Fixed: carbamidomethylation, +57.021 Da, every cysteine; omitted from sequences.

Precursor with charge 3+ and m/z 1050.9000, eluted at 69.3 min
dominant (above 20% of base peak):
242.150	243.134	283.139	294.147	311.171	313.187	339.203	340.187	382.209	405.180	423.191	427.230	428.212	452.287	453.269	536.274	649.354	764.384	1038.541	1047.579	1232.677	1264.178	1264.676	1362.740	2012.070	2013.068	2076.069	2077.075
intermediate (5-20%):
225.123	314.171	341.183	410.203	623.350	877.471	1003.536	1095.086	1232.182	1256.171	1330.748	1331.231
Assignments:
* 225.123 = b2-17
* 242.150 = b2
* 243.134 = internal IQ[+0.9840]
* 283.139 = internal ANP
* 294.147 = y2
* 311.171 = internal NPV
* 313.187 = b3
* 340.187 = internal PIQ[+0.9840]
* 382.209 = internal ANPV
* 405.180 = y3-18
* 410.203 = b4-17
* 423.191 = y3
* 427.230 = b4
* 453.269 = internal PIQ[+0.9840]L
* 536.274 = y4
* 623.350 = b6
* 649.354 = y5
* 764.384 = y6
* 877.471 = y7
* 1038.541 = y18(2+)
* 1047.579 = y9
* 1095.086 = y19(2+)
* 1232.677 = y22-64(2+)
* 1256.171 = y22-17(2+)
* 1264.676 = y22(2+)
* 1362.740 = y24(2+)
* 2012.070 = y18-64
* 2013.068 = y18-64+i
* 2076.069 = y18
* 2077.075 = y18+i
Best hit: LQANPVPIQ[+0.9840]LPIGKEDNFQGIIDLIEM[+15.9949]K
Confidence: 70%
Also possible: LQANPVPIQLPIGKEDNFQGIIDLIEM[+15.9949]K with an M+1 precursor (prob. 15%)
The 1 Da shift has two readings: isotope or deamidation.
Taxon: Acetivibrio thermocellus

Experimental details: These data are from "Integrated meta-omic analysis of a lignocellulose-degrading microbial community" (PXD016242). Experimental condition: organism: SEM1b microbial consortium (Ruminiclostridium thermocellum, Coprothermobacter proteolyticus, Methanothermobacter thermautotrophicus and others); material: cells from culture; medium: spruce cellulose medium; time: 23 h. The digest was prepared with trypsin. Measured on Q Exactive (HCD).